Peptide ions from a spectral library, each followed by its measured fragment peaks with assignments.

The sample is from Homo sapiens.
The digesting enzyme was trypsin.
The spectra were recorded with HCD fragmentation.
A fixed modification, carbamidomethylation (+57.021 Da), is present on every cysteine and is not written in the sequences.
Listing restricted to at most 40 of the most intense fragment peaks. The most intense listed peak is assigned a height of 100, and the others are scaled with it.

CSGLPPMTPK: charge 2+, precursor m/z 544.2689
BEGIN PEAKS
1) 110.072|46
2) 120.081|23
3) 128.107|11
4) 129.066|15
5) 129.103|9 = y1-H2O
6) 133.043|14 = a1
7) 136.076|12
8) 157.061|7
9) 173.129|77
10) 175.119|12
11) 191.118|18
12) 201.123|10
13) 215.139|7
14) 219.113|7
15) 220.075|11 = a2
16) 240.098|14
17) 244.165|8 = y2
18) 248.070|17 = b2
19) 272.172|17
20) 287.081|11 = b3-H2O
21) 305.091|44 = b3
22) 335.684|10 = y6^2
23) 379.711|8
24) 390.180|24 = a4
25) 418.176|11 = b4
26) 427.200|9 = internal PPMT
27) 491.228|11
28) 535.263|7 = p-H2O^2
29) 573.304|7 = y5
30) 645.329|11
31) 652.349|8 = y6-H2O
32) 658.783|10
33) 670.360|100 = y6
34) 697.323|14
35) 707.294|20
36) 715.805|36
37) 758.417|17
38) 840.467|18 = y8
39) 844.382|11
40) 845.461|11
END PEAKS
Confidence: 0.99

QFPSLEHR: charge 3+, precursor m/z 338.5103
BEGIN PEAKS
1) 101.071|7 = a1
2) 102.055|24 = imm(E)
3) 110.072|13 = imm(H)
4) 120.081|78 = imm(F)
5) 129.102|11
6) 136.076|13
7) 156.593|14 = y2^2
8) 157.097|19 = internal PS-CO
9) 158.093|13 = y1-NH3
10) 164.095|8
11) 167.082|8 = internal PS-H2O
12) 173.129|20 = internal SL-CO
13) 175.119|94 = y1
14) 185.092|20 = internal PS
15) 186.092|15
16) 198.605|12
17) 201.124|7 = internal SL
18) 206.093|17
19) 212.109|11 = y3-H2O^2
20) 230.129|32
21) 231.113|100
22) 246.801|54 = y6^3
23) 248.139|19 = a2
24) 258.124|33 = b2-H2O
25) 277.656|9 = y4^2
26) 288.203|15
27) 312.178|66 = y2
28) 321.156|40
29) 321.173|20 = y5^2
30) 332.507|17 = p-H2O^3
31) 369.698|65 = y6^2
32) 416.262|11
33) 417.265|12
34) 423.210|12 = y3-H2O
35) 424.196|16 = y3-NH3
36) 441.221|58 = y3
37) 442.207|25 = b4-H2O
38) 554.305|36 = y4
39) 577.321|7
40) 641.338|89 = y5
END PEAKS
Confidence: 0.99

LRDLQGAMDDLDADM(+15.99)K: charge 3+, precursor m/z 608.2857
BEGIN PEAKS
1) 101.072|25 = imm(Q)
2) 102.056|23
3) 104.054|63 = imm(M)
4) 110.072|18
5) 120.082|65
6) 129.067|19 = internal GA
7) 129.103|68 = y1-H2O
8) 130.087|38 = y1-NH3
9) 136.076|40
10) 147.114|69 = y1
11) 173.129|17
12) 197.129|30
13) 201.124|77 = internal DL-CO
14) 215.140|29
15) 229.119|37 = internal DL
16) 230.151|25 = y2-CH4SO
17) 234.124|21
18) 247.076|25 = internal MD
19) 294.150|45 = y2
20) 369.204|17 = b7-NH3^2
21) 385.221|19 = b3
22) 416.218|18 = y4-CH4SO
23) 480.208|28 = y4
24) 498.305|19 = b4
25) 531.245|32 = y5-CH4SO
26) 595.241|59 = y5
27) 596.263|26
28) 624.316|16
29) 626.368|42 = b5
30) 683.388|52 = b6
31) 708.334|25 = y6
32) 709.352|16
33) 710.356|18
34) 726.431|49 = a7
35) 754.424|100 = b7
36) 823.358|23 = y7
37) 874.381|29 = y8-CH4SO
38) 938.381|36 = y8
39) 939.373|19
40) 1115.520|28 = b10
END PEAKS
Confidence: 0.99

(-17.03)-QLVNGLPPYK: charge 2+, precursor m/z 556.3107
BEGIN PEAKS
1) 129.102|5 = y1-H2O
2) 130.086|3 = y1-NH3
3) 136.076|5 = imm(Y)
4) 147.113|5 = y1
5) 172.071|7 = internal NG
6) 195.112|2 = internal PP
7) 196.144|2
8) 197.129|6 = a2
9) 214.119|6 = internal VN
10) 225.123|2 = b2
11) 233.128|4 = internal PY-CO
12) 240.134|3
13) 261.123|3 = internal PY
14) 271.140|7 = internal VNG
15) 279.134|5
16) 285.155|3 = internal NGL
17) 292.165|2 = y2-H2O
18) 296.196|5 = a3
19) 310.175|6 = y2
20) 324.191|6 = b3
21) 339.202|13
22) 358.175|6 = internal PPY
23) 376.186|26
24) 389.218|1 = y3-H2O
25) 393.213|2
26) 407.228|17 = y3
27) 438.235|2 = b4
28) 450.234|2
29) 477.247|2 = b5-H2O
30) 486.271|11 = y4-H2O
31) 495.256|50 = b5
32) 504.281|100 = y4
33) 562.334|2
34) 563.322|3
35) 590.328|3 = b6-H2O
36) 617.367|2 = y5
37) 674.386|8 = y6
38) 771.403|7 = y7-NH3
39) 788.425|6 = y7
40) 870.472|2 = y8-NH3
END PEAKS
Confidence: 0.99

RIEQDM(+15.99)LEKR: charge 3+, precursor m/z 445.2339
BEGIN PEAKS
1) 129.102|33
2) 143.118|11
3) 149.045|12
4) 157.134|42
5) 175.119|46 = y1
6) 185.129|36
7) 240.134|12
8) 242.198|11 = a2
9) 270.193|25 = b2
10) 303.214|62 = y2
11) 314.693|21 = y5-CH4SO^2
12) 341.018|51
13) 346.693|11 = y5^2
14) 348.188|21
15) 359.029|41
16) 371.241|11 = a3
17) 399.235|63 = b3
18) 405.727|12
19) 414.245|11 = y3-H2O
20) 416.262|25
21) 417.898|11
22) 418.228|18
23) 419.224|12
24) 423.902|49 = p-CH4SO^3
25) 432.256|75 = y3
26) 476.247|50
27) 527.294|29 = b4
28) 545.341|61 = y4
29) 555.325|14
30) 570.337|13
31) 575.315|33
32) 625.294|25 = b5-NH3
33) 628.378|21 = y5-CH4SO
34) 642.321|100 = b5
35) 644.355|12
36) 686.348|12
37) 704.358|48
38) 725.357|13 = b6-CH4SO
39) 775.395|55
40) 789.354|12 = b6
END PEAKS
Confidence: 0.99